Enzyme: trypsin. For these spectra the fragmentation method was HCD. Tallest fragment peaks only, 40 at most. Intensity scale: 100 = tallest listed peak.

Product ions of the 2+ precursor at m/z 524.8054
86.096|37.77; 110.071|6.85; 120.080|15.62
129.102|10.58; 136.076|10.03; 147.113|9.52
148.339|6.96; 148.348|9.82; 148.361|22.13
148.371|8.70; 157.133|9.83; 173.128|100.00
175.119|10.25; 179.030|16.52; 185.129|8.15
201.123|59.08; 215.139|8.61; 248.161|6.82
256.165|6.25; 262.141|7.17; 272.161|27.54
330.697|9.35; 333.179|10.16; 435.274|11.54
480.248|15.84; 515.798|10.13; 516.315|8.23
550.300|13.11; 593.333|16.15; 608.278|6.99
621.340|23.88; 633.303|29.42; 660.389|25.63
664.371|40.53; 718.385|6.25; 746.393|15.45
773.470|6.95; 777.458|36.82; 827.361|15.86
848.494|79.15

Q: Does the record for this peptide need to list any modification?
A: No modifications to list.

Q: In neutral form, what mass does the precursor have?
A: The neutral mass is 1047.596 Da, from (m/z − 1.00728) × 2.

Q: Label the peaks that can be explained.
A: imm(L/I) at 86.096, imm(F) at 120.080, y1-H2O at 129.102, y1 at 147.113, internal-LA-CO at 157.133, a2 at 173.128, internal-LA at 185.129, b2 at 201.123, y2 at 262.141, b3 at 272.161, y3 at 333.179, y4 at 480.248, p-H2O²⁺ at 515.798, y5 at 593.333, y6 at 664.371, y7 at 777.458, y8 at 848.494

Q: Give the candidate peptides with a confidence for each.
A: SLALALFADK - 0.99